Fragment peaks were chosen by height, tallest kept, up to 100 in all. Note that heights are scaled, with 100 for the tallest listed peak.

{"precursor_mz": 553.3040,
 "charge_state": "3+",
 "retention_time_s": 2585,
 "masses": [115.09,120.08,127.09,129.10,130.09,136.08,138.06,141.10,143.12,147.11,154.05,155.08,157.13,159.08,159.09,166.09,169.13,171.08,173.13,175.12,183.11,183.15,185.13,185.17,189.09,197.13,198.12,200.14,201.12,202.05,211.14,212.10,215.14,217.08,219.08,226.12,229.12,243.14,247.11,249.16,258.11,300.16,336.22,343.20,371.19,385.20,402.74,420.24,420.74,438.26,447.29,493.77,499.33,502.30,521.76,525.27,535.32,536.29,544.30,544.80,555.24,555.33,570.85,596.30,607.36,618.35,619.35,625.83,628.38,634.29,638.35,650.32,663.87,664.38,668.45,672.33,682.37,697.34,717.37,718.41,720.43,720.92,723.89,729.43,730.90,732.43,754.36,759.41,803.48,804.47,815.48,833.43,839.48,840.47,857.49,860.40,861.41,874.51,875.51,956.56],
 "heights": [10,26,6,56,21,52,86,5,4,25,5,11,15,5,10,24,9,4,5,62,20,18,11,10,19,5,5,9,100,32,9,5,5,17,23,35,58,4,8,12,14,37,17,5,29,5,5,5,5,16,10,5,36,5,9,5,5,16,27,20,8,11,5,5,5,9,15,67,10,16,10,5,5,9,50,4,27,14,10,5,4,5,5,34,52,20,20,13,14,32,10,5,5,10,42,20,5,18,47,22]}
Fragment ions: 175.12 y1 | 499.33 y4 | 628.38 y5 | 729.43 y6 | 857.49 y7 | 956.56 y8 | 535.32 y9++ | 570.85 y10++ | 663.87 y12++ | 219.08 b2 | 839.48 y7-H2O | 840.47 y7-NH3 | 420.24 y7-H2O++ | 420.74 y7-NH3++ | 155.08 b2-CH4SO | 525.27 b6-CH4SO | 638.35 b7-CH4SO
Best candidate: AM[+15.9949]LDAALVQTEPVKR, confident, 99%
Mods: oxidation on M2
Elemental formula: C71H124N20O23S
Explained intensity: 17%
Bond coverage: 10 of 14
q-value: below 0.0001
Neutral mass: 1656.890 Da

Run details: The study covers Homo sapiens and Mus musculus. Recorded for this sample: strain: hiPSC-derived induced neurons; material: induced neurons; time: 3 weeks; extract: postsynaptic density fraction. Enzyme: trypsin. Measured on Q Exactive (HCD).